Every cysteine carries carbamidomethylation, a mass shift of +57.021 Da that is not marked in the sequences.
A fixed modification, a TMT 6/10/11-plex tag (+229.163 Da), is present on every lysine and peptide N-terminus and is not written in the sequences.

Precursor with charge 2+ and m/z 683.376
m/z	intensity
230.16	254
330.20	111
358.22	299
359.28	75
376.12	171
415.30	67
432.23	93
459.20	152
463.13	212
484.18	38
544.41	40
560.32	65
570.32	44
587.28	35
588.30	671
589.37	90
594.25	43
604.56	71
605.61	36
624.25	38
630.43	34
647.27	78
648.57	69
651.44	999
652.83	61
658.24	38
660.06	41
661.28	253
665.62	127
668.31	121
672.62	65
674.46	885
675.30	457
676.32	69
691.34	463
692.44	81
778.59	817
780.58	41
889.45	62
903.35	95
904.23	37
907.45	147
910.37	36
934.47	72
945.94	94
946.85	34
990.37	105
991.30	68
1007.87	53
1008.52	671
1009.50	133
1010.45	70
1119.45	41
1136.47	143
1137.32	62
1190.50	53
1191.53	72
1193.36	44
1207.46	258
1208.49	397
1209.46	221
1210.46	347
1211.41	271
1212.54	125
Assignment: QTESPMSK
How sure: very strong
Next best: nothing close
PTMs: only the fixed ones | Monoisotopic mass: 1364.7375 Da | Matched intensity: 50% | Cleavages seen: 7 of 7 | From protein: MAP7 domain-containing protein 2 (Map7d2, A2AG50) | Location: 229-236 | Species: Mus musculus | Observed mass: 1364.737 Da
Assignments: [(330.20, "a1"), (358.22, "b1"), (376.12, "y1"), (459.20, "b2"), (463.13, "y2"), (560.32, "a3"), (570.32, "b3-H2O"), (588.30, "b3"), (589.37, "b3 M+1"), (594.25, "y3"), (658.24, "b4-NH3"), (674.46, "prec-H2O^2"), (691.34, "y4"), (692.44, "y4 M+1"), (778.59, "y5"), (889.45, "y6-H2O"), (903.35, "b6"), (904.23, "b6 M+1"), (907.45, "y6"), (990.37, "b7"), (991.30, "b7 M+1"), (1008.52, "y7"), (1009.50, "y7 M+1")]

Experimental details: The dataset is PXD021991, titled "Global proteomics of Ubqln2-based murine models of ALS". The study's record names Homo sapiens and Mus musculus. Sample details: material: hippocampus; tmt channels: Ubqln2 knockout and wild type littermates mixed; method: TMT10-plex SPS-MS3, Orbitrap Fusion; fraction: 2. Proteolysis was carried out with trypsin. Frag. method: CID. Low-resolution MS/MS; allow 0.5 m/z on fragment masses.